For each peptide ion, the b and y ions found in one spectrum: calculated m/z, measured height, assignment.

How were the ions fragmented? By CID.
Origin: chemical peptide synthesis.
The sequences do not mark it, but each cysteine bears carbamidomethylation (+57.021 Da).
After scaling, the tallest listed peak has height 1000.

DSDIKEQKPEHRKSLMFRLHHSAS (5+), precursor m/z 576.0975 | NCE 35
(177.087, 18)(y2+) (180.084, 5)(y5+++) (201.093, 28)(y4++) (203.066, 89)(b2+) (264.119, 20)(y3+)
(280.140, 10)(b5++) (318.093, 184)(b3+) (318.835, 26)(y8+++) (326.164, 6)(y6++) (362.515, 15)(y9+++)
(390.859, 5)(b10+++) (400.210, 11)(y10+++) (401.178, 105)(y4+) (404.215, 22)(y7++) (429.221, 32)(y11+++)
(431.177, 96)(b4+) (471.919, 29)(y12+++) (472.738, 82)(b8++) (477.749, 69)(y8++) (488.579, 119)(b12+++)
(521.264, 38)(b9++) (523.953, 277)(y13+++) (531.278, 89)(b13+++) (559.272, 393)(b5+) (560.288, 186)(b14+++)
(585.786, 279)(b10++) (597.983, 40)(b15+++) (612.653, 604)(y15+++) (641.663, 237)(b16+++) (643.327, 268)(y11++)
(651.321, 125)(y6+) (654.315, 1000)(b11++) (687.702, 145)(y17+++) (688.315, 319)(b6+) (707.375, 89)(y12++)
(730.388, 48)(y18+++) (742.720, 150)(b18+++) (773.403, 108)(y19+++) (780.414, 45)(b19+++) (785.425, 28)(y13++)
(796.413, 20)(b13++) (807.422, 11)(y7+) (816.101, 155)(y20+++) (816.373, 155)(b7+) (826.101, 392)(b20+++)
(853.796, 43)(y21+++) (871.787, 22)(b21+++) (896.471, 14)(b15++) (900.798, 4)(b22+++) (918.476, 6)(y15++)
(921.149, 10)(y23+++) (924.477, 12)(b23+++) (944.468, 46)(b8+) (954.490, 7)(y8+) (967.002, 12)(y16++)
(1035.526, 8)(b17++) (1041.521, 1)(b9+) (1085.531, 1)(y9+) (1113.576, 2)(b18++) (1170.564, 8)(b10+)
(1307.623, 1)(b11+) (1337.703, 1)(y22++) (1569.843, 1)(y13+)

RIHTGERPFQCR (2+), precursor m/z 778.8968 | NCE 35
(270.192, 5)(b2+) (335.150, 4)(y2+) (407.251, 5)(b3+) (425.736, 5)(b7++) (463.208, 3)(y3+)
(508.299, 3)(b4+) (525.251, 4)(y8++) (565.320, 9)(b5+) (575.775, 6)(y9++) (611.826, 21)(b10++)
(644.304, 2)(y10++) (691.841, 84)(b11++) (694.363, 97)(b6+) (700.846, 1000)(y11++) (707.329, 73)(y5+)
(850.464, 17)(b7+) (863.430, 60)(y6+) (992.473, 4)(y7+) (1049.495, 7)(y8+) (1150.542, 6)(y9+)
(1222.644, 6)(b10+) (1287.601, 8)(y10+) (1382.675, 4)(b11+) (1400.685, 6)(y11+)

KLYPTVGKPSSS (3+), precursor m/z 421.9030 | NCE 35
(193.082, 8)(y2+) (203.128, 4)(b3++) (242.186, 16)(b2+) (251.655, 5)(b4++) (253.134, 3)(y5++)
(281.645, 55)(y6++) (302.179, 108)(b5++) (331.179, 271)(y7++) (351.713, 75)(b6++) (377.167, 63)(y4+)
(380.224, 45)(b7++) (405.250, 113)(b3+) (430.230, 22)(y9++) (444.271, 29)(b8++) (492.797, 8)(b9++)
(502.302, 36)(b4+) (505.262, 51)(y5+) (511.761, 23)(y10++) (536.313, 40)(b10++) (562.283, 1000)(y6+)
(568.303, 71)(y11++) (579.830, 174)(b11++) (603.350, 267)(b5+) (661.352, 162)(y7+) (702.419, 58)(b6+)
(759.440, 5)(b7+) (762.399, 5)(y8+) (859.452, 1)(y9+) (1022.515, 1)(y10+) (1071.620, 1)(b10+)
(1158.652, 1)(b11+)

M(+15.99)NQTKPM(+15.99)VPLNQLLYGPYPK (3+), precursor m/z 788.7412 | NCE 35
(244.166, 112)(y2+) (262.086, 30)(b2+) (281.155, 7)(y5++) (310.147, 32)(b5++) (390.144, 79)(b3+)
(407.229, 22)(y3+) (419.229, 26)(y7++) (432.191, 42)(b7++) (475.771, 22)(y8++) (491.192, 117)(b4+)
(504.282, 249)(y4+) (561.303, 672)(y5+) (586.794, 110)(b10++) (619.287, 128)(b5+) (643.815, 161)(b11++)
(653.364, 52)(y11++) (701.890, 807)(y12++) (707.844, 556)(b12++) (716.340, 70)(b6+) (724.366, 785)(y6+)
(751.424, 193)(y13++) (764.387, 563)(b13++) (824.942, 25)(y14++) (837.451, 750)(y7+) (863.375, 56)(b7+)
(902.460, 274)(b15++) (930.971, 75)(b16++) (937.516, 168)(y16++) (950.535, 525)(y8+) (962.443, 1000)(b8+)
(979.497, 62)(b17++) (988.040, 362)(y17++) (1052.069, 266)(y18++) (1061.029, 384)(b18++) (1078.593, 208)(y9+)
(1109.090, 106)(y19++) (1109.555, 106)(b19++) (1172.580, 73)(b10+) (1192.636, 242)(y10+) (1286.623, 39)(b11+)
(1305.720, 53)(y11+) (1402.773, 224)(y12+) (1414.682, 5)(b12+) (1501.841, 10)(y13+) (1640.850, 13)(b14+)

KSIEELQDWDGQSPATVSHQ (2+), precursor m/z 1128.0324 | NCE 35
(329.218, 13)(b3+) (371.167, 233)(y3+) (458.261, 57)(b4+) (470.236, 94)(y4+) (506.246, 16)(y10++)
(571.283, 158)(y5+) (587.304, 102)(b5+) (642.321, 74)(y6+) (651.304, 25)(b11++) (700.388, 162)(b6+)
(714.313, 26)(y13++) (715.333, 17)(b12++) (739.373, 656)(y7+) (778.342, 22)(y14++) (807.376, 18)(b14++)
(826.405, 494)(y8+) (828.446, 279)(b7+) (834.884, 48)(y15++) (893.418, 14)(b16++) (899.406, 47)(y16++)
(943.473, 716)(b8+) (954.464, 263)(y9+) (986.468, 41)(b18++) (1011.485, 1000)(y10+) (1020.469, 27)(y18++)
(1054.998, 75)(b19++) (1063.985, 57)(y19++) (1126.512, 2)(y11+) (1129.552, 17)(b9+)

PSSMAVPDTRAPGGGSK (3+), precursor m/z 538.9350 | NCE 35
(174.598, 1)(y4++) (185.092, 25)(b2+) (203.108, 1)(y5++) (234.145, 1)(y2+) (251.635, 1)(y6++)
(272.124, 26)(b3+) (291.166, 2)(y3+) (348.188, 2)(y4+) (365.204, 1)(y8++) (403.165, 11)(b4+)
(405.209, 2)(y5+) (415.728, 1000)(y9++) (473.241, 4)(y10++) (474.202, 24)(b5+) (502.262, 6)(y6+)
(521.753, 100)(b10++) (521.767, 100)(y11++) (557.271, 3)(b11++) (571.302, 104)(y12++) (573.270, 77)(b6+)
(573.299, 77)(y7+) (606.820, 105)(y13++) (634.309, 1)(b13++) (662.819, 1)(b14++) (670.323, 3)(b7+)
(672.340, 75)(y14++) (691.330, 2)(b15++) (715.856, 354)(y15++) (729.400, 1)(y8+) (734.846, 5)(b16++)
(759.372, 168)(y16++) (785.350, 150)(b8+) (830.448, 9)(y9+) (886.398, 1)(b9+) (945.475, 1)(y10+)
(1042.499, 26)(b10+) (1042.528, 26)(y11+) (1113.536, 1)(b11+) (1141.596, 1)(y12+)

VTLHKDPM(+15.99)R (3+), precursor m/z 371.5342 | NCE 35
(161.581, 4)(y2++) (175.119, 153)(y1+) (201.123, 186)(b2+) (210.107, 108)(y3++) (226.137, 217)(b4++)
(267.621, 48)(y4++) (290.184, 66)(b5++) (314.207, 109)(b3+) (322.154, 143)(y2+) (331.668, 145)(y5++)
(347.698, 442)(b6++) (396.224, 19)(b7++) (400.198, 444)(y6++) (419.207, 419)(y3+) (456.740, 920)(y7++)
(469.742, 172)(b8++) (507.263, 1000)(y8++) (534.234, 67)(y4+) (579.361, 16)(b5+) (662.329, 63)(y5+)
(694.388, 37)(b6+) (799.388, 8)(y6+)

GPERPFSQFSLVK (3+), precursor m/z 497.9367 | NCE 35
(147.113, 16)(y1+) (155.081, 47)(b2+) (220.616, 14)(b4++) (246.181, 34)(y2+) (269.143, 18)(b5++)
(284.124, 35)(b3+) (297.186, 32)(y5++) (342.677, 115)(b6++) (359.265, 23)(y3+) (361.216, 44)(y6++)
(386.193, 196)(b7++) (404.732, 66)(y7++) (440.225, 75)(b4+) (446.297, 157)(y4+) (450.222, 287)(b8++)
(478.266, 2)(y8++) (523.756, 136)(b9++) (526.792, 92)(y9++) (537.278, 4)(b5+) (567.272, 35)(b10++)
(593.366, 377)(y5+) (604.843, 178)(y10++) (623.814, 80)(b11++) (669.364, 1000)(y11++) (673.349, 95)(b12++)
(684.346, 91)(b6+) (717.891, 10)(y12++) (721.424, 113)(y6+) (771.378, 28)(b7+) (808.456, 72)(y7+)
(899.437, 22)(b8+) (955.525, 12)(y8+) (1052.578, 12)(y9+) (1133.537, 2)(b10+) (1246.621, 1)(b11+)

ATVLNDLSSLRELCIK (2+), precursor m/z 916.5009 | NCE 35
(260.197, 28)(y2+) (272.160, 12)(b3+) (385.245, 58)(b4+) (420.228, 90)(y3+) (499.287, 18)(b5+)
(533.312, 105)(y4+) (553.305, 15)(y9++) (609.847, 105)(y10++) (614.314, 93)(b6+) (650.349, 28)(b12++)
(662.354, 71)(y5+) (667.361, 42)(y11++) (706.891, 62)(b13++) (724.382, 106)(y12++) (727.398, 35)(b7+)
(780.924, 1000)(y13++) (786.906, 127)(b14++) (814.430, 61)(b8+) (818.455, 189)(y6+) (830.459, 184)(y14++)
(843.448, 77)(b15++) (901.463, 89)(b9+) (931.539, 96)(y7+) (1014.547, 36)(b10+) (1018.571, 198)(y8+)
(1105.603, 289)(y9+) (1170.648, 142)(b11+) (1218.688, 406)(y10+) (1299.690, 190)(b12+) (1333.714, 135)(y11+)
(1412.774, 246)(b13+) (1447.757, 201)(y12+) (1560.841, 40)(y13+) (1572.805, 145)(b14+) (1659.910, 6)(y14+)
(1685.889, 127)(b15+)

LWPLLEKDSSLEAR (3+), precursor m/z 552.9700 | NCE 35
(175.119, 1)(y1+) (188.103, 1)(y3++) (244.645, 3)(y4++) (246.156, 5)(y2+) (288.161, 1)(y5++)
(300.171, 126)(b2+) (331.677, 2)(y6++) (375.199, 7)(y3+) (389.190, 1)(y7++) (397.223, 3)(b3+)
(453.238, 131)(y8++) (488.283, 8)(y4+) (498.282, 4)(b8++) (510.307, 5)(b4+) (517.759, 7)(y9++)
(541.798, 12)(b9++) (574.301, 11)(y10++) (575.315, 6)(y5+) (585.314, 5)(b10++) (623.392, 4)(b5+)
(630.843, 10)(y11++) (641.856, 3)(b11++) (662.347, 7)(y6+) (679.370, 1000)(y12++) (706.377, 4)(b12++)
(741.896, 2)(b13++) (752.434, 3)(b6+) (772.409, 8)(y13++) (777.374, 3)(y7+) (880.529, 1)(b7+)
(905.469, 1)(y8+) (995.556, 1)(b8+) (1034.511, 1)(y9+) (1082.588, 1)(b9+) (1147.595, 1)(y10+)
(1169.620, 1)(b10+) (1260.679, 1)(y11+) (1282.704, 1)(b11+)

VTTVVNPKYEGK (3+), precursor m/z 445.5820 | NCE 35
(147.113, 4)(y1+) (167.092, 1)(y3++) (201.123, 84)(b2+) (204.134, 22)(y2+) (302.171, 1)(b3+)
(333.177, 1)(y3+) (361.198, 4)(y6++) (401.239, 35)(b4+) (418.219, 17)(y7++) (420.253, 5)(b8++)
(467.753, 61)(y8++) (496.240, 4)(y4+) (500.308, 4)(b5+) (501.785, 8)(b9++) (517.287, 43)(y9++)
(566.306, 12)(b10++) (567.811, 1000)(y10++) (614.351, 4)(b6+) (618.335, 109)(y11++) (624.335, 49)(y5+)
(711.404, 1)(b7+) (721.388, 3)(y6+) (835.431, 2)(y7+) (839.499, 1)(b8+) (934.499, 2)(y8+)
(1002.562, 1)(b9+) (1033.568, 1)(y9+)

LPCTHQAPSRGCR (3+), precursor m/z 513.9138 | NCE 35
(175.119, 18)(y1+) (211.144, 45)(b2+) (274.640, 7)(y4++) (305.144, 10)(b5++) (318.156, 9)(y5++)
(335.150, 2)(y2+) (366.682, 57)(y6++) (369.174, 14)(b6++) (371.175, 49)(b3+) (392.171, 11)(y3+)
(402.201, 51)(y7++) (404.692, 17)(b7++) (453.219, 14)(b8++) (466.230, 190)(y8++) (472.222, 161)(b4+)
(534.759, 275)(y9++) (548.272, 2)(y4+) (585.283, 438)(y10++) (603.296, 23)(b11++) (609.281, 75)(b5+)
(635.304, 20)(y5+) (665.299, 1000)(y11++) (683.311, 29)(b12++) (713.825, 345)(y12++) (732.357, 15)(y6+)
(737.340, 19)(b6+) (803.394, 2)(y7+) (808.377, 12)(b7+)